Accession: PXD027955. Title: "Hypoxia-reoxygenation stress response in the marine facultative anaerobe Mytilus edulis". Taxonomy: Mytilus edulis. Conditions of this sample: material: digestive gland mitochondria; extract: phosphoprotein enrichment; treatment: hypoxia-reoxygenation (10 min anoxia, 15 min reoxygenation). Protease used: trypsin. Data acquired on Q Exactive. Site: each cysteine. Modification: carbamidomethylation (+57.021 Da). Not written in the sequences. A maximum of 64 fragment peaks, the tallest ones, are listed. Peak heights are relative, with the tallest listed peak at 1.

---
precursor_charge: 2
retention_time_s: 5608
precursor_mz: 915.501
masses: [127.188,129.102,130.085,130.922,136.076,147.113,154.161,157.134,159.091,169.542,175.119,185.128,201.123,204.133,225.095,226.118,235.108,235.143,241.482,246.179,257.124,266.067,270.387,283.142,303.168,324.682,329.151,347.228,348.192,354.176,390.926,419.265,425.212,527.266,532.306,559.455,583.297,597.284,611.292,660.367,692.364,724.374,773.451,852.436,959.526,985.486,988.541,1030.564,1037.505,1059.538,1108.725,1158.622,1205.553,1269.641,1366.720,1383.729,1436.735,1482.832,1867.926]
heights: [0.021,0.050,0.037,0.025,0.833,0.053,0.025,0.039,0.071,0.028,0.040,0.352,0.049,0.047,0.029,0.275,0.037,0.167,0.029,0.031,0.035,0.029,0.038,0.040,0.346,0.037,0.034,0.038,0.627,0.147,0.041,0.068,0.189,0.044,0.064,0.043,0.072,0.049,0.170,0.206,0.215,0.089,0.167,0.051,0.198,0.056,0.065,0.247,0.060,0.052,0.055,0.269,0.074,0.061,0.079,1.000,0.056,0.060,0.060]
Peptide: IAYVPQQAWIQNATVK [99%]
Elemental formula: C85H132N22O23; Monoisotopic mass: 1828.9836 Da; Explained intensity: 75%; Backbone bonds with an ion: 12 of 15; Species: Mytilus edulis; Neutral mass: 1828.987 Da; Residues whose order the peaks leave open: I1-A2, P5-Q6, N12-A13
Ion assignments:
129.102 → y1-H2O
130.085 → y1-NH3
136.076 → imm(Y)
147.113 → y1
157.134 → a2
159.091 → imm(W)
185.128 → b2
201.123 → int(TV)
226.118 → int(PQ)
235.108 → int(AY)
246.179 → y2
257.124 → int(QQ)
347.228 → y3
348.192 → b3
354.176 → int(PQQ)
425.212 → int(PQQA)
532.306 → y5
611.292 → int(PQQAW)
660.367 → y6
692.364 → y12^2
724.374 → int(PQQAWI)
773.451 → y7
959.526 → y8
1030.564 → y9
1158.622 → y10
1269.641 → y11-NH3
1366.720 → y12-NH3
1383.729 → y12